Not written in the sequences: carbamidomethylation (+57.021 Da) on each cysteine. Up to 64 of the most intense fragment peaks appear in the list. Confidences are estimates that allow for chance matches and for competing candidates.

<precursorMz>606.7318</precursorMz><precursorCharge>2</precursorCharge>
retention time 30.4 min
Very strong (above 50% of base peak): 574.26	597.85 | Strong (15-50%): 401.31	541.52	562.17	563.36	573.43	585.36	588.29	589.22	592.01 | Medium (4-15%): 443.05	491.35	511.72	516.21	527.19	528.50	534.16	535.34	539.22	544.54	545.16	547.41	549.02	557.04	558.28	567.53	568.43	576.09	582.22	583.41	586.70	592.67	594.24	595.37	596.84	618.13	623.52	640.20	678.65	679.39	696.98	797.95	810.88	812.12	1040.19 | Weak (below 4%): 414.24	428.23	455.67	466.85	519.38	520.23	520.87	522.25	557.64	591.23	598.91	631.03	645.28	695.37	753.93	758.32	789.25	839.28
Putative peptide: [Carbamyl]-ESNCYDPER
Confidence in the match: fairly high, 85%
Close rivals: n/a
PTMs: carbamylation on the N-terminus
Molecular formula: C47H69N15O21S
Monoisotopic mass: 1211.4513 Da
Mass error: -1.9 ppm
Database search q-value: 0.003
Stretches of unproven order: S2-N3, P7-R9
Marked peaks:
401.31  y3
516.21  y4
839.28  y6
1040.19  y8
534.16  b4
696.98  b5
812.12  b6
597.85  parent-H2O++

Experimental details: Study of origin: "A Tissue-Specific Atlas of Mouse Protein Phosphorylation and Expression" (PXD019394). Sample species: Mus musculus. The sample: run type: fraction series; material: testis; extract: phosphopeptides, SCX-IMAC enrichment; fraction: 3. Proteolysis was carried out with trypsin. Peptides were fragmented with CID and the spectra were recorded on LTQ Orbitrap. Low-resolution MS/MS; allow 0.5 m/z on fragment masses.